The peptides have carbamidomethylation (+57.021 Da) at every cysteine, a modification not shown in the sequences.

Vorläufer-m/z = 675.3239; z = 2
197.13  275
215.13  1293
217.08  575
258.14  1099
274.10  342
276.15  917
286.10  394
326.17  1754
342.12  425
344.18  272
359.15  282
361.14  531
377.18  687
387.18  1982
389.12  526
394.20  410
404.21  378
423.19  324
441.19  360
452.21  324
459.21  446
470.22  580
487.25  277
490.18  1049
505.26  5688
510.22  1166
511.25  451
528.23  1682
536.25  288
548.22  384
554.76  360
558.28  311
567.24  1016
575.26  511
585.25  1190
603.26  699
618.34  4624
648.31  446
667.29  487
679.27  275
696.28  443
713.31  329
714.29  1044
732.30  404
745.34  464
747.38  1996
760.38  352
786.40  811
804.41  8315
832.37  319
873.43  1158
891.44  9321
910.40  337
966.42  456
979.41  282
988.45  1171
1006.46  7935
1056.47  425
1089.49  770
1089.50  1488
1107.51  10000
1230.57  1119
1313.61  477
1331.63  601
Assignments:
215.13 a2
217.08 internal TD
258.14 y2-H2O
276.15 y2
326.17 b3-H2O
344.18 b3
359.15 internal TQE
361.14 internal TDSG
387.18 y3-NH3
394.20 y7-NH3++
404.21 y3
441.19 b4-H2O
459.21 b4
487.25 y4-H2O
505.26 y4
528.23 b5-H2O
575.26 a6
585.25 b6-H2O
603.26 b6
618.34 y5
714.29 b7-H2O
732.30 b7
747.38 y6
786.40 y7-H2O
804.41 y7
873.43 y8-H2O
891.44 y8
988.45 y9-H2O
1006.46 y9
1056.47 b10-H2O
1089.50 y10-H2O
1107.51 y10
Putative peptide: ELTDSGEITQEK (0.80); ELTDSGELTQEK (0.20)
These differ only by I and L, which have the same mass.

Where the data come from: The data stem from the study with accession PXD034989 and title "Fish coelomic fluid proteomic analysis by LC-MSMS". The digesting enzyme was trypsin. Instrument: timsTOF Pro.